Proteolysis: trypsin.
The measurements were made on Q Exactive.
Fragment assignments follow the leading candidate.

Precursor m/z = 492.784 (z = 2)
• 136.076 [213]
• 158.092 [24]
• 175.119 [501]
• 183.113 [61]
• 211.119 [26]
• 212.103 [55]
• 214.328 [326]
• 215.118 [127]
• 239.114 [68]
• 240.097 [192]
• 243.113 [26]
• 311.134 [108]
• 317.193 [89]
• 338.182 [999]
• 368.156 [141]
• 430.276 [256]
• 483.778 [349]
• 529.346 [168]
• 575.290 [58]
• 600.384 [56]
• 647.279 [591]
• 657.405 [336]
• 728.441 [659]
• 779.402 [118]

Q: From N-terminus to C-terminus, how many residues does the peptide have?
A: It has 10 residues.

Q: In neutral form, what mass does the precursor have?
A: The value is 983.553 Da, the product of (m/z − 1.00728) and 2.

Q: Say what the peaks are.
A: 175.119 y1, 317.193 y3, 430.276 y4, 529.346 y5, 600.384 y6, 657.405 y7, 728.441 y8, 158.092 y1-NH3, 239.114 b2-H2O, 240.097 b2-NH3, 311.134 b3-NH3, 368.156 b4-NH3, 483.778 prec-H2O(2+)

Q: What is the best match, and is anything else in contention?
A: QQAGAVIAAR
Confidence: almost certain

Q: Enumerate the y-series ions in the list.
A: y1, y3, y4, y5, y6, y7 and y8.